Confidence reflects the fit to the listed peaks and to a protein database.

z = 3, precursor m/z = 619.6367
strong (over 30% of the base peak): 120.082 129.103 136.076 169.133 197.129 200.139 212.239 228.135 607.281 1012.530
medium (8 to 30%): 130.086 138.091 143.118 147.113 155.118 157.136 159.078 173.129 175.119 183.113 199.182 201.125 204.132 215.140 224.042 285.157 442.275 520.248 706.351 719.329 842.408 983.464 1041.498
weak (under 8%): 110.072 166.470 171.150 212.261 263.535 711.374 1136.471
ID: VTEGSTVSINYVSGSSNR (fairly confident, 90%)
PTMs: none
Theoretical neutral mass: 1855.8912 Da
Precursor mass error: -1.6 ppm
Explained intensity: 32%
Bond coverage: 6 of 17
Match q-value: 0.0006
Organism: Bacillus subtilis
Observed mass: 1855.888 Da
Order not fixed by the main ion series: V1-T2, E3-I9, N10-Y11, G14-N17
Identified fragments: y1 = 175.12 | y5 = 520.25 | y6 = 607.28 | y7 = 706.35 | y9 = 983.46 | b2 = 201.13 | b2-H2O = 183.11 | a2 = 173.13 | imm(Y) = 136.08

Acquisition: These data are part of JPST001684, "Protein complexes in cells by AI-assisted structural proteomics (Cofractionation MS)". Species sampled: Bacillus subtilis subsp. subtilis str. 168. Recorded for this sample: strain: 168. The proteins were cleaved with trypsin. Measurements were performed with Q Exactive as the instrument.